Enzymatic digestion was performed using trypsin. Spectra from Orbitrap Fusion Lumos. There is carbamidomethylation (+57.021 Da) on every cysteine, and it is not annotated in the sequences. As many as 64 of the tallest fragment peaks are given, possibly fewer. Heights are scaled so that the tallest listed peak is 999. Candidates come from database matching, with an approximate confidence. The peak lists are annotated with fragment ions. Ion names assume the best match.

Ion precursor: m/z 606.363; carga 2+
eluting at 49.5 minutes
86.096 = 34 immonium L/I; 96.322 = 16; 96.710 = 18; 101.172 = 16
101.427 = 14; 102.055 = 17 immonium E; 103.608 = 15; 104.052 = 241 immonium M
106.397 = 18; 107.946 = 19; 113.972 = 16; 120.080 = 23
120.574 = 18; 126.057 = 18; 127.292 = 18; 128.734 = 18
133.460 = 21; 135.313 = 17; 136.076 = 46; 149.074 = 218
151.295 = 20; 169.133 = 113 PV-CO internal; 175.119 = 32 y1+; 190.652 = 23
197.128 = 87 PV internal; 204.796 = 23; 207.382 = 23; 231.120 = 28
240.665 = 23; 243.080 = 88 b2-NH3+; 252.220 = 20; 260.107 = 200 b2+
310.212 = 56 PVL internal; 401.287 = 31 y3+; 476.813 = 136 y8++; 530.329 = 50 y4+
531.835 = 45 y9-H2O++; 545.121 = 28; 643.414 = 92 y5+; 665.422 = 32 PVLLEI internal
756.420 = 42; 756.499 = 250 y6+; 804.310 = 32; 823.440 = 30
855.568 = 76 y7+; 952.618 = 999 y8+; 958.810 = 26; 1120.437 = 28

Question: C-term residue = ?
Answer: Arginine [R].

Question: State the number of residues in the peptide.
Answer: 10 amino acid residues.

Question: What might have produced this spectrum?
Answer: MQPVLLEIIR
Probability correct: 0.99

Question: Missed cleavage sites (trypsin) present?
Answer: Count: 0.